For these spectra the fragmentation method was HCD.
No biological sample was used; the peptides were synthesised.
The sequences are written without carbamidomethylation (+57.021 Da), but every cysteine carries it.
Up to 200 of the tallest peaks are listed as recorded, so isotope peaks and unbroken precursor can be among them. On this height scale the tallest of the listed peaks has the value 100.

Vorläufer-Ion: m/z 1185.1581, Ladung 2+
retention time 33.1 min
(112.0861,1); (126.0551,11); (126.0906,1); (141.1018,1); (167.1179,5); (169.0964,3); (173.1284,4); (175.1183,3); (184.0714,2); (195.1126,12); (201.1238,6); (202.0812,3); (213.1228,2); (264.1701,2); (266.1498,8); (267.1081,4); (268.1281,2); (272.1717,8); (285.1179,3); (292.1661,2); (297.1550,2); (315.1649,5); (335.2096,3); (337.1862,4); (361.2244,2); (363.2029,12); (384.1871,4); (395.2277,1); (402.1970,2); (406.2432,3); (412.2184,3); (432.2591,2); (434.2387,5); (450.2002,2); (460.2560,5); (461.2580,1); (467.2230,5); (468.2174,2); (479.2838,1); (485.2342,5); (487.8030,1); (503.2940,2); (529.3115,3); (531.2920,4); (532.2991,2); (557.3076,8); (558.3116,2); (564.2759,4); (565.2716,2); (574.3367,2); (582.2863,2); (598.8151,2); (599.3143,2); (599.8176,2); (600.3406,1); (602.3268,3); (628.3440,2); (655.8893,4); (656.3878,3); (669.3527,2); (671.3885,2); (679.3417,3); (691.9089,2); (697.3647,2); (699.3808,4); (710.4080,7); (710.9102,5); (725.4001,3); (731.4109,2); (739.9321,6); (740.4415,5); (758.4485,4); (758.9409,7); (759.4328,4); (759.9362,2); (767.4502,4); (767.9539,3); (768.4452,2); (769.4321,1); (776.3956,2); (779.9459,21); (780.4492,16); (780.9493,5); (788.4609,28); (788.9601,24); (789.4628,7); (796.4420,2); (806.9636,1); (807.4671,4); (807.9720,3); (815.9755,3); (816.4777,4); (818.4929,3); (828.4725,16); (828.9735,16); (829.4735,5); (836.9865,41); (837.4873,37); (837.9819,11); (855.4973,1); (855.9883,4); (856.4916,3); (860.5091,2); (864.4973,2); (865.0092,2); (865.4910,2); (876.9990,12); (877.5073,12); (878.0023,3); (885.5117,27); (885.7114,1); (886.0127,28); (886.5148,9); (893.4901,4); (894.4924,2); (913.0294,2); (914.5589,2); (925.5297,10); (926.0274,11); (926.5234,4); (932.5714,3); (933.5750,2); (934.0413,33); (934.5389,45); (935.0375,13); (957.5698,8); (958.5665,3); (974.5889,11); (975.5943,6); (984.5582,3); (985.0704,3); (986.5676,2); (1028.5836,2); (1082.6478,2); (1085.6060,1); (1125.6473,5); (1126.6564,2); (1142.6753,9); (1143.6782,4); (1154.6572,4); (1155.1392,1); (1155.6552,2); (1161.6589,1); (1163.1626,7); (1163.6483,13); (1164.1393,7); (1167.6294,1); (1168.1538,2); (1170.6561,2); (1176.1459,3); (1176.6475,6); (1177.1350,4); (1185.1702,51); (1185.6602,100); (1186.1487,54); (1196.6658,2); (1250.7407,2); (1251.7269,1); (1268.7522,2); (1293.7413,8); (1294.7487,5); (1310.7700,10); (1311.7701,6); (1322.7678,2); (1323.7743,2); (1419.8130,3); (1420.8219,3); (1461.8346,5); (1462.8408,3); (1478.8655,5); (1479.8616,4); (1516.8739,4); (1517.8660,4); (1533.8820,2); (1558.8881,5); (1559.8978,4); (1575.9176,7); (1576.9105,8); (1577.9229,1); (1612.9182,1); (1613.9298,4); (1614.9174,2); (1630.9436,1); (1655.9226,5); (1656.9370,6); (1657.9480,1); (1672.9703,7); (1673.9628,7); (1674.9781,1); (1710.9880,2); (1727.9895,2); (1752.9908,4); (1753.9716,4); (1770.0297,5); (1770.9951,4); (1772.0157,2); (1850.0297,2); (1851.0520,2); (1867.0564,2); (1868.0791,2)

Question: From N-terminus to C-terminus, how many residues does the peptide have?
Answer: 24 residues in total.

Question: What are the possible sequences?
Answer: SLNSTPPPPPAPAPAPPPALARPR (high)

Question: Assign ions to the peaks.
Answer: 112.0861 (immonium R-NH3), 141.1018 (int(PA-CO)), 167.1179 (int(PP-CO)), 169.0964 (int(PA)), 173.1284 (a2), 175.1183 (y1), 184.0714 (int(NS-H2O)), 195.1126 (int(PP)), 201.1238 (b2), 202.0812 (int(NS)), 266.1498 (int(PPA)), 272.1717 (y2), 292.1661 (int(PPP)), 297.1550 (b3-H2O), 315.1649 (b3), 337.1862 (int(PAPA)), 363.2029 (int(PPPA)), 384.1871 (b4-H2O), 402.1970 (b4), 434.2387 (int(PPAPA)), 460.2560 (int(PPPPA)), 461.2580 (int(PPPPA) 13C), 485.2342 (b5-H2O), 531.2920 (int(PPPAPA)), 532.2991 (int(PPPAPA) 13C), 557.3076 (int(PPPPPA)), 558.3116 (int(PPPPPA) 13C), 582.2863 (b6-H2O), 655.8893 (y13++), 656.3878 (y13++ 13C), 679.3417 (b7-H2O), 731.4109 (y15-NH3++), 739.9321 (y15++), 776.3956 (b8-H2O), 779.9459 (y16-NH3++), 780.4492 (y16-NH3++ 13C), 780.9493 (y16-NH3++ 13C2), 788.4609 (y16++), 788.9601 (y16++ 13C), 789.4628 (y16++ 13C2), 828.4725 (y17-NH3++), 828.9735 (y17-NH3++ 13C), 829.4735 (y17-NH3++ 13C2), 836.9865 (y17++), 837.4873 (y17++ 13C), 837.9819 (y17++ 13C2), 860.5091 (y8-NH3), 876.9990 (y18-NH3++), 877.5073 (y18-NH3++ 13C), 878.0023 (y18-NH3++ 13C2), 885.5117 (y18++), 886.0127 (y18++ 13C), 886.5148 (y18++ 13C2), 925.5297 (y19-NH3++), 926.0274 (y19-NH3++ 13C), 926.5234 (y19-NH3++ 13C2), 934.0413 (y19++), 934.5389 (y19++ 13C), 935.0375 (y19++ 13C2), 957.5698 (y9-NH3), 958.5665 (y9-NH3 13C), 974.5889 (y9), 975.5943 (y9 13C), 984.5582 (y20++), 1125.6473 (y11-NH3), 1126.6564 (y11-NH3 13C), 1142.6753 (y11), 1143.6782 (y11 13C), 1176.1459 (precursor-H2O++), 1176.6475 (precursor-NH3++), 1293.7413 (y13-NH3), 1294.7487 (y13-NH3 13C), 1310.7700 (y13), 1311.7701 (y13 13C), 1461.8346 (y15-NH3), 1462.8408 (y15-NH3 13C), 1478.8655 (y15), 1479.8616 (y15 13C), 1558.8881 (y16-NH3), 1559.8978 (y16-NH3 13C), 1575.9176 (y16), 1576.9105 (y16 13C), 1577.9229 (y16 13C2), 1655.9226 (y17-NH3), 1656.9370 (y17-NH3 13C), 1657.9480 (y17-NH3 13C2), 1672.9703 (y17), 1673.9628 (y17 13C), 1674.9781 (y17 13C2), 1752.9908 (y18-NH3), 1770.0297 (y18), 1850.0297 (y19-NH3), 1867.0564 (y19)

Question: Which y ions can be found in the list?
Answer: y1, y2, y9, y11, y13, y15, y16, y17, y18, y19 and y20.

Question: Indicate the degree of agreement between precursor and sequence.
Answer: Calc. m/z 1185.1581, error 0.0 ppm.

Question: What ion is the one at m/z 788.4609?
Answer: Peak at m/z 788.4609, assigned y16++: the last 16 residues (PPAPAPAPPPALARPR), charge 2+.

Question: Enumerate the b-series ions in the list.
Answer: b2, b3 and b4.